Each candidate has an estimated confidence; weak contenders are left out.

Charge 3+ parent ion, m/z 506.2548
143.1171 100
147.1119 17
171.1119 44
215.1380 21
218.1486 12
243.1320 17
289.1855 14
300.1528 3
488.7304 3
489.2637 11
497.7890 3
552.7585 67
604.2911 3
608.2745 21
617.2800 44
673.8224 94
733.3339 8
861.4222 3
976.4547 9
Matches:
1. AVLEGAN[Deamidated]KEDAEAAK: very high, 99%
Modifications: deamidation on N7 | Chemical formula: C63H105N17O26 | Theoretical neutral mass: 1515.7417 Da | Bond coverage: 11 of 14 | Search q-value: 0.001 | Precursor neutral mass: 1515.743 Da
Peaks accounted for:
143.1171 a2
673.8224 y13^2
552.7585 y11^2
171.1119 b2
617.2800 y12^2
215.1380 int LE-CO
608.2745 y12-H2O^2
147.1119 y1
243.1320 int LE
289.1855 y3
218.1486 y2
489.2637 y5
976.4547 y9
733.3339 y7
604.2911 y6
488.7304 y9^2
300.1528 int LEG
861.4222 y8

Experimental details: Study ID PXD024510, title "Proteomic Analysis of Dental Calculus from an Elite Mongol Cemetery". Recorded for this sample: organism: Homo sapiens; material: dental calculus (archaeological); extract: SP3 protein extraction, trypsin digest. Protease: trypsin. The mass spectrometer was Q Exactive.